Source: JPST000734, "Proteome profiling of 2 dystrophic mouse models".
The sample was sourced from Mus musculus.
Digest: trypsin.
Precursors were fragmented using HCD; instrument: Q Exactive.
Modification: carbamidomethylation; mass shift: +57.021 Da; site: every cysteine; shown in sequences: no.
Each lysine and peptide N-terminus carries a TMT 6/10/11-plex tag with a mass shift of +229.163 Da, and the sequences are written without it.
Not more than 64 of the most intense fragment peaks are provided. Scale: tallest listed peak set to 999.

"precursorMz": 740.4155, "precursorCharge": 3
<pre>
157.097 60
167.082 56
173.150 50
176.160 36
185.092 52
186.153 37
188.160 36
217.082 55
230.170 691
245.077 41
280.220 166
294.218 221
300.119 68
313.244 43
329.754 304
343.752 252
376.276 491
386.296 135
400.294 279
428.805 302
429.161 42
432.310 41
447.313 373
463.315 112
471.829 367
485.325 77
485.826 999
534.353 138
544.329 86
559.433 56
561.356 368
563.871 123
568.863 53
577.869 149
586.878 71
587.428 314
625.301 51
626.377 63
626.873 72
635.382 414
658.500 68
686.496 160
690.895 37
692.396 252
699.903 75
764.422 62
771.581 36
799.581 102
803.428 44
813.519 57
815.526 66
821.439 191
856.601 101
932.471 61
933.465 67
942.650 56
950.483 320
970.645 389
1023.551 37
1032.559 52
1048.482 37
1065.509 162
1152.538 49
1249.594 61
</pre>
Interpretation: KVLGNPSN[Deamidated]EEMNAK - very strong
Theoretical neutral mass: 2218.2236 Da; Error: +0.5 ppm; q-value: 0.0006; Organism: Mus musculus
Fragment ions:
157.097  int. PS-CO
167.082  int. PS-H2O
185.092  int. PS
217.082  int. N[Deamidated]E-CO
230.170  whole tag
245.077  int. N[Deamidated]E
294.218  b(1)(2+)
300.119  int. PSN[Deamidated]
343.752  b(2)(2+)
376.276  y(1)
400.294  b(3)(2+)
428.805  b(4)(2+)
429.161  int. PSN[Deamidated]E
447.313  y(2)
485.826  b(5)(2+)
534.353  b(6)(2+)
544.329  y(3)-NH3
559.433  a(1)
561.356  y(3)
568.863  b(7)-H2O(2+)
577.869  b(7)(2+)
587.428  b(1)
625.301  y(9)(2+)
626.377  b(8)-H2O(2+)
626.873  b(8)-NH3(2+)
635.382  b(8)(2+)
658.500  a(2)
686.496  b(2)
690.895  b(9)-H2O(2+)
692.396  y(4)
699.903  b(9)(2+)
764.422  b(10)(2+)
771.581  a(3)
799.581  b(3)
803.428  y(5)-H2O
821.439  y(5)
856.601  b(4)
932.471  y(6)-H2O
942.650  a(5)
950.483  y(6)
970.645  b(5)
1048.482  y(7)-NH3
1065.509  y(7)
1152.538  y(8)
1249.594  y(9)